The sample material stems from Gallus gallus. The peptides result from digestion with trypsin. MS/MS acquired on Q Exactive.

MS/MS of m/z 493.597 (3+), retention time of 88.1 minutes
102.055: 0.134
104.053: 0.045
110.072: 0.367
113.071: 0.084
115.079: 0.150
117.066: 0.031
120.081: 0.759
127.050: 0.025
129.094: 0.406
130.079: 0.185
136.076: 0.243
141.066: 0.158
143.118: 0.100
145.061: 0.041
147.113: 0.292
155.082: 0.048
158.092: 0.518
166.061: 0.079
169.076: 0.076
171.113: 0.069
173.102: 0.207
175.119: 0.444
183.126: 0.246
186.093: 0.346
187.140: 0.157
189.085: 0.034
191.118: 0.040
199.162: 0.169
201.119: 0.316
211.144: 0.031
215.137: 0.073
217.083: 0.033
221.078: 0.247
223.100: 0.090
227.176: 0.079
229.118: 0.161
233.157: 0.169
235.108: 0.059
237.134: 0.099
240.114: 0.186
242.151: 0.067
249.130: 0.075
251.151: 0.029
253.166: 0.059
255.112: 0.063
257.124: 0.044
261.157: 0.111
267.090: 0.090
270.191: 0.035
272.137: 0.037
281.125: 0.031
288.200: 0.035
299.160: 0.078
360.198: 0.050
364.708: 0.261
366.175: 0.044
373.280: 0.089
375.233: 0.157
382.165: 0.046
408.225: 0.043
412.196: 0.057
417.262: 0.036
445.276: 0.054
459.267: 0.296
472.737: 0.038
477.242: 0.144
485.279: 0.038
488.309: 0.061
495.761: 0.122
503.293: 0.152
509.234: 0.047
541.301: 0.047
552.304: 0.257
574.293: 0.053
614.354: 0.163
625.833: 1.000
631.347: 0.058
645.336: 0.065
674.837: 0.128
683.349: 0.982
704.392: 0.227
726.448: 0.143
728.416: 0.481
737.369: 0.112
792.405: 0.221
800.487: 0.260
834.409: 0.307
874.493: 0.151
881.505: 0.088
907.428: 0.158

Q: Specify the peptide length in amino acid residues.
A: Number of residues: 12.

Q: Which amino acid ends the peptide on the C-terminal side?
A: The residue is arginine (R).

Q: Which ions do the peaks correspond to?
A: Imm-F (120.081) | Imm-Y (136.076) | y1-NH3 (158.092) | y1 (175.119) | b2 (229.118) | y2-NH3 (272.137) | y3 (360.198) | int(FIR) (417.262) | y4 (459.267) | y8++ (495.761) | y9++ (552.304) | y5 (574.293) | y10++ (625.833) | y11-NH3++ (674.837) | y11++ (683.349) | y6 (737.369) | y7 (834.409)

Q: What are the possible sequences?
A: LDFIRPYDVANR
Estimated confidence: very strong, 99%